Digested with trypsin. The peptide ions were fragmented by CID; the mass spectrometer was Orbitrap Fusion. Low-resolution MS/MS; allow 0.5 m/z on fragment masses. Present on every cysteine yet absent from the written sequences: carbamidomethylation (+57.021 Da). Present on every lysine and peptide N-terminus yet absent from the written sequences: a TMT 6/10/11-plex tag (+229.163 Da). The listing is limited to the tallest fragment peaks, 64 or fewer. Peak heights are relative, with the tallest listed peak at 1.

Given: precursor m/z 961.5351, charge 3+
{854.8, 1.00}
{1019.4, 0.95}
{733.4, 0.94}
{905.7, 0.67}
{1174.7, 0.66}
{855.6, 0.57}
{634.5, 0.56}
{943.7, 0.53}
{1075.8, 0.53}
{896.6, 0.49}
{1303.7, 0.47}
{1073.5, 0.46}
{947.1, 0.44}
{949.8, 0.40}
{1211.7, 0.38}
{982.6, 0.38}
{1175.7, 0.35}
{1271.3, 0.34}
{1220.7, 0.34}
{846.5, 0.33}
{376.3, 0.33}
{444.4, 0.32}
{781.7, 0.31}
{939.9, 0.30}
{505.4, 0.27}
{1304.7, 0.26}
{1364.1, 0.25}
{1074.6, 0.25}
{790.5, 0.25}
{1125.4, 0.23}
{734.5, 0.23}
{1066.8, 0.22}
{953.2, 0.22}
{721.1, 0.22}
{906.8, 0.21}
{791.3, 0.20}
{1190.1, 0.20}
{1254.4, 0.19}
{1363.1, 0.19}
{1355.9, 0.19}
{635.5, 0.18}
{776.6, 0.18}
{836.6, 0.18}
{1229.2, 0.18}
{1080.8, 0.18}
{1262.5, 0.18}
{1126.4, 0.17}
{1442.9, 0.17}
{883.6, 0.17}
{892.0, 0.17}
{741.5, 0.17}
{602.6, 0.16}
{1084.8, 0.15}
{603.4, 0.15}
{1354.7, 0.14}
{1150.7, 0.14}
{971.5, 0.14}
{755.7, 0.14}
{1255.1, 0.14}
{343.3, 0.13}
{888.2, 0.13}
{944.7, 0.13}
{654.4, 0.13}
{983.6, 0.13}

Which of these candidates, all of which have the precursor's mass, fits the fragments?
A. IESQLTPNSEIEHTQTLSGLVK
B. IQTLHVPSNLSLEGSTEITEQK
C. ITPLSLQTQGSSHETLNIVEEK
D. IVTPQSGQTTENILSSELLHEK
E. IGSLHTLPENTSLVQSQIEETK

Select C (ITPLSLQTQGSSHETLNIVEEK). Matched b and y ions by option: 10 for A, 7 for B, 26 for C, 9 for D and 6 for E.

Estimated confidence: confident, 99%
Ion assignments:
mz,ion
343.3,b1
376.3,y1
444.4,b2
505.4,y2
634.5,y3
635.5,y3+i
654.4,b4
721.1,y10²⁺
733.4,y4
734.5,y4+i
741.5,b5
790.5,b13²⁺
836.6,y13²⁺ or b6-H2O
846.5,y5
854.8,b14²⁺
896.6,b15-H2O²⁺
905.7,b15²⁺
953.2,b16-H2O²⁺
982.6,b7
983.6,b7+i
1019.4,b17²⁺
1066.8,b18-H2O²⁺
1073.5,y7
1074.6,y7+i
1075.8,b18²⁺
1125.4,b19²⁺
1174.7,y8
1175.7,y8+i
1190.1,b20²⁺
1211.7,b9
1254.4,b21²⁺
1303.7,y9
1304.7,y9+i
1355.9,b11
1442.9,b12